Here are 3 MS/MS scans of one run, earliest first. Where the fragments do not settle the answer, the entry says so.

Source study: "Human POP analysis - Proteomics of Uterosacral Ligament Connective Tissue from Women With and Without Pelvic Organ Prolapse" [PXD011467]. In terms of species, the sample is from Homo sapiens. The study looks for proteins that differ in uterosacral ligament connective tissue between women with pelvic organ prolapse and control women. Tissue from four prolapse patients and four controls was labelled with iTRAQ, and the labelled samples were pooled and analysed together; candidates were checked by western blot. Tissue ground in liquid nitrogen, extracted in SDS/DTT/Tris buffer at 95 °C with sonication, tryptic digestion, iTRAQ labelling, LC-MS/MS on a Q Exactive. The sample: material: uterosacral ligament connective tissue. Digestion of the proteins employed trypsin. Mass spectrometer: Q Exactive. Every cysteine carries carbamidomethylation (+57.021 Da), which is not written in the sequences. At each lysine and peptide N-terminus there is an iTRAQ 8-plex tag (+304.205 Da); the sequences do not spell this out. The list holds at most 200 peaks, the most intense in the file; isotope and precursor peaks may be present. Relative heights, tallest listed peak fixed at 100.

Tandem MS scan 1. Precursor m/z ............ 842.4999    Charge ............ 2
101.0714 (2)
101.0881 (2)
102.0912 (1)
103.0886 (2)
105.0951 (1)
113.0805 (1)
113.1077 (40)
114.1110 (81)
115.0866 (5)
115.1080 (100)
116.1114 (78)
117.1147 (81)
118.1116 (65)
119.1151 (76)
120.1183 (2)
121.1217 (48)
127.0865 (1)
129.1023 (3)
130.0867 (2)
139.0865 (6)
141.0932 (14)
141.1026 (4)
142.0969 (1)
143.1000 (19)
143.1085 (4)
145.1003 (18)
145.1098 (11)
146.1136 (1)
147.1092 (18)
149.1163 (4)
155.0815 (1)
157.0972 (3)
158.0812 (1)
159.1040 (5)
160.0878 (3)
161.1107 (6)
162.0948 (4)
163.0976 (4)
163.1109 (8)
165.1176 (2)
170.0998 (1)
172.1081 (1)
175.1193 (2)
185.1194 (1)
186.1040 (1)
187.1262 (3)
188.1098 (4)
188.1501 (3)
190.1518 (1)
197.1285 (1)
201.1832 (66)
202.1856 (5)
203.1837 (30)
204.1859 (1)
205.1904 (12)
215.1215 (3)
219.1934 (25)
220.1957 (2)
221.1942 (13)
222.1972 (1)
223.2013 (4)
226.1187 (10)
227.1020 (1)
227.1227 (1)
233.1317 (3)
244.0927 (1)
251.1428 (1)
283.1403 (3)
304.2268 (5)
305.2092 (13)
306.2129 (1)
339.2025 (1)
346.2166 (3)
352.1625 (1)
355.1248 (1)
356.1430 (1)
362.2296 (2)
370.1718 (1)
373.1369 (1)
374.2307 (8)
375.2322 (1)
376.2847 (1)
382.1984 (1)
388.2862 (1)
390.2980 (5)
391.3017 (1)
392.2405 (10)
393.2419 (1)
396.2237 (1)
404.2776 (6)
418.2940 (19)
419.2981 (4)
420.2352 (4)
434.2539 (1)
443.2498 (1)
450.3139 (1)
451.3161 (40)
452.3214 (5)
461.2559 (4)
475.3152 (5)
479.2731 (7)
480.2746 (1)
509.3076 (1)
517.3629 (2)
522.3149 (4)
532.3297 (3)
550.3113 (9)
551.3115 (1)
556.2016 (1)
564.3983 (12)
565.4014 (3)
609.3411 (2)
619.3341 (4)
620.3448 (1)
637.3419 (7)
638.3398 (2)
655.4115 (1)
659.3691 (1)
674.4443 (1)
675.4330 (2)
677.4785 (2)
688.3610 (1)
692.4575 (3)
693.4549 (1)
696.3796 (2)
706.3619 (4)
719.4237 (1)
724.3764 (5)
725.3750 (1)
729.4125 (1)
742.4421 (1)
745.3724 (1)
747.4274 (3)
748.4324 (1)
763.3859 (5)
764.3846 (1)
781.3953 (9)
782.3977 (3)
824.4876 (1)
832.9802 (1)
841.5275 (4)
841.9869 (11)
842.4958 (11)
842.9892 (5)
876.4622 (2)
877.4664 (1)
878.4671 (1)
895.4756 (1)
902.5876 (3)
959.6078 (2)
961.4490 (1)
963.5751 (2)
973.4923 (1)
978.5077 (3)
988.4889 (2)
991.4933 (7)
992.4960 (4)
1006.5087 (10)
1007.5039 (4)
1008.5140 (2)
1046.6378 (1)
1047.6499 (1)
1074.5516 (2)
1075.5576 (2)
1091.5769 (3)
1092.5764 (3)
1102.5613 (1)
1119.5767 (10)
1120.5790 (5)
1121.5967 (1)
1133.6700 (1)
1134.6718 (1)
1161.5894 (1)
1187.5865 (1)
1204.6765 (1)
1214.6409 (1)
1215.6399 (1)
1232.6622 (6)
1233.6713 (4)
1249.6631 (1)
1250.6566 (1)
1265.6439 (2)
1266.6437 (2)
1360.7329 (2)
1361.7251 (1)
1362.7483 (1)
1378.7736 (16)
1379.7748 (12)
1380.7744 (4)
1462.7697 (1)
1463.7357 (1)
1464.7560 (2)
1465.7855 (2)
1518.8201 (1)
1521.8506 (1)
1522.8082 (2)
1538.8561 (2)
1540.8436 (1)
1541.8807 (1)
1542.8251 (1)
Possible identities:
1) SSASSGPQILK at M+1 (very strong, 99%)
Interpreted peaks: imm. Q at 101.0714, tag reporter at 113.1077, tag reporter at 114.1110, tag reporter at 115.1080, tag reporter at 116.1114, tag reporter at 117.1147, tag reporter at 118.1116, tag reporter at 119.1151, tag reporter at 120.1183, tag reporter at 121.1217, GPQ internal at 283.1403, cleaved tag at 305.2092, cleaved tag isotope at 306.2129, PQI internal at 339.2025, SGPQ internal at 370.1718, b1 at 392.2405, b1 isotope at 393.2419, GPQI internal at 396.2237, y1 at 451.3161, y1 isotope at 452.3214, b2-H2O at 461.2559, b2 at 479.2731, b2 isotope at 480.2746, a3 at 522.3149, b3 at 550.3113, b3 isotope at 551.3115, y2 at 564.3983, y2 isotope at 565.4014, b4-H2O at 619.3341, b4 at 637.3419, b4 isotope at 638.3398, y3 at 677.4785, a5 at 696.3796, b5-H2O at 706.3619, b5 at 724.3764, b5 isotope at 725.3750, b6-H2O at 763.3859, b6-H2O isotope at 764.3846, b6 at 781.3953, b6 isotope at 782.3977, prec-H2O++ at 832.9802, prec++ at 841.9869, prec++ isotope at 842.4958, y5 at 902.5876, y6 at 959.6078, a8 at 978.5077, b8-H2O at 988.4889, b8 at 1006.5087, b8 isotope at 1007.5039, b8 2nd isotope at 1008.5140, y7 at 1046.6378, y7 isotope at 1047.6499, b9-NH3 at 1102.5613, b9 at 1119.5767, b9 isotope at 1120.5790, y8 at 1133.6700, y8 isotope at 1134.6718, a10 at 1204.6765, b10-H2O at 1214.6409, b10-H2O isotope at 1215.6399, b10 at 1232.6622, b10 isotope at 1233.6713

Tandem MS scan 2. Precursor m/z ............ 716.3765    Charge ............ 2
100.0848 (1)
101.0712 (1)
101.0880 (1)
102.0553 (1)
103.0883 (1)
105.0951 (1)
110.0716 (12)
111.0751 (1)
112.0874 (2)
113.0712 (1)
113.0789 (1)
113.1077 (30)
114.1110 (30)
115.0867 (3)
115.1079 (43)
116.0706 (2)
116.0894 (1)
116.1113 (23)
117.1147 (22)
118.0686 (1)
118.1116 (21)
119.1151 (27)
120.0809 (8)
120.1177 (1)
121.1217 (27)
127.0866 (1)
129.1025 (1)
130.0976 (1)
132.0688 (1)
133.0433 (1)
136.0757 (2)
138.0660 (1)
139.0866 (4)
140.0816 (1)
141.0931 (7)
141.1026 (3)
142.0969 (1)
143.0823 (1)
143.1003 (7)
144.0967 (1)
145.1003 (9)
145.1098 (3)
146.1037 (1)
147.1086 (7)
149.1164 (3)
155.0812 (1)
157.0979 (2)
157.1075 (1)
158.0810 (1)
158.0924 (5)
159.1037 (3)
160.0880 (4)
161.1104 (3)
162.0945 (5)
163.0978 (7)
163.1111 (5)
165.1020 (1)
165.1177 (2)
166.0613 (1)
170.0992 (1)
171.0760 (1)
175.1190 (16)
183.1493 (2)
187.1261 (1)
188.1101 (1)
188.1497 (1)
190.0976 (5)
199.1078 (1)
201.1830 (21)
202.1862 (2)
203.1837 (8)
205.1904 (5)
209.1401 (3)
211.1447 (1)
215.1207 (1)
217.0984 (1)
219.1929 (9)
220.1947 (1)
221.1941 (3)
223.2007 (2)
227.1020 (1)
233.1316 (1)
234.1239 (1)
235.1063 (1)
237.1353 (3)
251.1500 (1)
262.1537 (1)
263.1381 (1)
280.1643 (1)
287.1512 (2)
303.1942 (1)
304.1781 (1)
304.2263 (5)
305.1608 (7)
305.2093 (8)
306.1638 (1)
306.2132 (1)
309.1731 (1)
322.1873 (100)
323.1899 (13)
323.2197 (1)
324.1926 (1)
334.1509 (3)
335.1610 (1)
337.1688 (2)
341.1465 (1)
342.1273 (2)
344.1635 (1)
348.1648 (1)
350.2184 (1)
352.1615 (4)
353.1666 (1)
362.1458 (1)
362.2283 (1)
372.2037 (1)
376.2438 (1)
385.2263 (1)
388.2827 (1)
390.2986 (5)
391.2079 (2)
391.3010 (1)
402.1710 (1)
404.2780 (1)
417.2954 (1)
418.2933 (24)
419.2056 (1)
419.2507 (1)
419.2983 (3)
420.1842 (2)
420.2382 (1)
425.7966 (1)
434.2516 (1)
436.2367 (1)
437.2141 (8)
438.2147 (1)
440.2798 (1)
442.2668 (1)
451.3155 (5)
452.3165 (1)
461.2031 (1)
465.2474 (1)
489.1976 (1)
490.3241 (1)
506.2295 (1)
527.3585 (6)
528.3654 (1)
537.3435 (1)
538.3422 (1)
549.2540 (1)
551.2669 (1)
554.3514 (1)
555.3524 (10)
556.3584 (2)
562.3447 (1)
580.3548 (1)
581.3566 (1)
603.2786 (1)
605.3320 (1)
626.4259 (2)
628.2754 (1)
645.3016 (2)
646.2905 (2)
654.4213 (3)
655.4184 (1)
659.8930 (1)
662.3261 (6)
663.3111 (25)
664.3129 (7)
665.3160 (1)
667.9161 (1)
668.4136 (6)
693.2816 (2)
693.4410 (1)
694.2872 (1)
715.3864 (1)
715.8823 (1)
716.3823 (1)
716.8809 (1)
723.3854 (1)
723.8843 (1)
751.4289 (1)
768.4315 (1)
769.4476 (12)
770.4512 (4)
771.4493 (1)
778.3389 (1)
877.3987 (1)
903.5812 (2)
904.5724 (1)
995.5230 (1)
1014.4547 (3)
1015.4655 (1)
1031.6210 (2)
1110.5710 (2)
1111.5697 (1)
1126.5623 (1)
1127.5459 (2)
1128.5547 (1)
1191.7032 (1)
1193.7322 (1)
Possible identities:
1) LHVDPEN[+0.9840]FR (very strong, 99%)
Interpreted peaks: imm. E at 102.0553, imm. H at 110.0716, imm. H isotope at 111.0751, imm. R-NH3 at 112.0874, tag reporter at 113.1077, tag reporter at 114.1110, tag reporter at 115.1079, tag reporter at 116.1113, tag reporter at 117.1147, tag reporter at 118.1116, tag reporter at 119.1151, tag reporter at 120.1177, tag reporter at 121.1217, y1-H2O at 157.1075, y1-NH3 at 158.0924, y1 at 175.1190, PE-CO internal at 199.1078, HV-CO internal at 209.1401, PE internal at 227.1020, HV internal at 237.1353, y2-H2O at 304.1781, y2-NH3 at 305.1608, cleaved tag at 305.2093, y2-NH3 isotope at 306.1638, cleaved tag isotope at 306.2132, y2 at 322.1873, y2 isotope at 323.1899, y2 2nd isotope at 324.1926, DPE internal at 342.1273, HVD internal at 352.1615, HVD internal isotope at 353.1666, b4++ at 385.2263, a1 at 390.2986, a1 isotope at 391.3010, b1 at 418.2933, b1 isotope at 419.2983, y3-NH3 at 420.1842, y3 at 437.2141, y3 isotope at 438.2147, PEN[+0.9840]F internal at 489.1976, a2 at 527.3585, a2 isotope at 528.3654, b2-H2O at 537.3435, b2 at 555.3524, b2 isotope at 556.3584, a3 at 626.4259, y5-H2O at 645.3016, y5-NH3 at 646.2905, b3 at 654.4213, y5 at 663.3111, y5 isotope at 664.3129, y5 2nd isotope at 665.3160, prec++ at 716.3823, prec++ isotope at 716.8809, b4-H2O at 751.4289, b4 at 769.4476, b4 isotope at 770.4512, b4 2nd isotope at 771.4493, y6 at 778.3389, y7 at 877.3987, b6 at 995.5230, y8 at 1014.4547, y8 isotope at 1015.4655, b7 at 1110.5710, b7 isotope at 1111.5697

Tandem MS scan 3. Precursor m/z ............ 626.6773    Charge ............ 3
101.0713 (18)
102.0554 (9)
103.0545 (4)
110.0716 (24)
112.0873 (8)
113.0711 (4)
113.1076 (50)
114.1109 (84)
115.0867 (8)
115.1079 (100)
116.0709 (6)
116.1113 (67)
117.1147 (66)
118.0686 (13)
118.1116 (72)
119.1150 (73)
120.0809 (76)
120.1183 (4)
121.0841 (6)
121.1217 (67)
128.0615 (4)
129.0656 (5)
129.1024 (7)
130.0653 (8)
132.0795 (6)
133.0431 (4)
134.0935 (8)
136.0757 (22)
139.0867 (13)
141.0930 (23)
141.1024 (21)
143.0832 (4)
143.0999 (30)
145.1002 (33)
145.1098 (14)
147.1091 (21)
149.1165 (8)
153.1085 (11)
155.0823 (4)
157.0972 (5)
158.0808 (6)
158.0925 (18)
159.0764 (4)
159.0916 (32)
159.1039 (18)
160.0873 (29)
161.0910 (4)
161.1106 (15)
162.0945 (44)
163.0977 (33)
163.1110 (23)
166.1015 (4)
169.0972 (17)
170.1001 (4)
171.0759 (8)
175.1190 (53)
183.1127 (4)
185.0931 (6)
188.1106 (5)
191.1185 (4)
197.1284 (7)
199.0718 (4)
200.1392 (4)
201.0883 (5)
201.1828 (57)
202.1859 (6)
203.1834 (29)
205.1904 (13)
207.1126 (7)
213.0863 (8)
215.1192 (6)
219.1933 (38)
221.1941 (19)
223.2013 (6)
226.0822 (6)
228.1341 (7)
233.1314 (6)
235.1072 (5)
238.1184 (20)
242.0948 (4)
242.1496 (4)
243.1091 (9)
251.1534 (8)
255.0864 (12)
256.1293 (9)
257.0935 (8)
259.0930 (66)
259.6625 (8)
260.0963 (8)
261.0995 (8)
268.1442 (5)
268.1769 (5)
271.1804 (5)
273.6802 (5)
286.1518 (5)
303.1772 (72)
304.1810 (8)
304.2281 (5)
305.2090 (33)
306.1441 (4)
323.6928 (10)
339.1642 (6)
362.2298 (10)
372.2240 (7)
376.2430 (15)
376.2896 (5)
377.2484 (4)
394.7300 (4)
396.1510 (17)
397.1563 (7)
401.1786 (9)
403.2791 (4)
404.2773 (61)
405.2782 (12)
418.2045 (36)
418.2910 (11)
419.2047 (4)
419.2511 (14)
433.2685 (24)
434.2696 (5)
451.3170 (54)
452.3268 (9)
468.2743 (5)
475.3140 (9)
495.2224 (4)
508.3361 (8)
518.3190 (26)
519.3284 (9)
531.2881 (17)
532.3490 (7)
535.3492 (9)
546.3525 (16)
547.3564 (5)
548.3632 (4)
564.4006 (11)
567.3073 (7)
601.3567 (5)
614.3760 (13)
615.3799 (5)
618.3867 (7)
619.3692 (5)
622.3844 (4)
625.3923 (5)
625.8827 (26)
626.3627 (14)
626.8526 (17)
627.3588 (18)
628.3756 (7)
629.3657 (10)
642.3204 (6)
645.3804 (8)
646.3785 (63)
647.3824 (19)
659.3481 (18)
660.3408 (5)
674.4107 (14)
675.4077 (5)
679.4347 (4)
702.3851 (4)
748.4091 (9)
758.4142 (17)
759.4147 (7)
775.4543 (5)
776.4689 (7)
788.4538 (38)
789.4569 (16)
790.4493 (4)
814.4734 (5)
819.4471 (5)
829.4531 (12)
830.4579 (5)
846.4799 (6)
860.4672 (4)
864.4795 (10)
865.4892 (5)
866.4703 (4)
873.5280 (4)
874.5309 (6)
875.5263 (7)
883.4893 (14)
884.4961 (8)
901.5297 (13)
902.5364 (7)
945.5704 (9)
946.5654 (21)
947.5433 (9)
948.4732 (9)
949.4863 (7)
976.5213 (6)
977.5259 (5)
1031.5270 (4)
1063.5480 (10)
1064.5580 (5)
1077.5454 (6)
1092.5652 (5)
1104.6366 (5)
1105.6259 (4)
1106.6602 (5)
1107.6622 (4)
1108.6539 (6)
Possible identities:
1) VNQPASFAVQLN[+0.9840]GAR at M+1 (very weak, 30%)
2) something else (moderate, 70%)
Interpreted peaks: imm. Q at 101.0713, imm. R-NH3 at 112.0873, tag reporter at 113.1076, tag reporter at 114.1109, tag reporter at 115.1079, tag reporter at 116.1113, tag reporter at 117.1147, tag reporter at 118.1116, tag reporter at 119.1150, tag reporter at 120.1183, tag reporter at 121.1217, y1-NH3 at 158.0925, y1 at 175.1190, PAS-H2O internal at 238.1184, PAS internal at 256.1293, y3-NH3 at 286.1518, y3 at 303.1772, y3 isotope at 304.1810, ASF internal at 306.1441, a1 at 376.2896, y4-NH3 at 401.1786, b1 at 404.2773, b1 isotope at 405.2782, y4 at 418.2045, y4 isotope at 419.2047, b2 at 518.3190, y5 at 531.2881, a3 at 618.3867, b3-H2O at 628.3756, y6-NH3 at 642.3204, b3 at 646.3785, b3 isotope at 647.3824, y6 at 659.3481, y7 at 758.4142, y7 isotope at 759.4147, b5 at 814.4734, y8 at 829.4531, y8 isotope at 830.4579, b6-H2O at 883.4893, b6-H2O isotope at 884.4961, y9 at 976.5213, y9 isotope at 977.5259, y10 at 1063.5480, y10 isotope at 1064.5580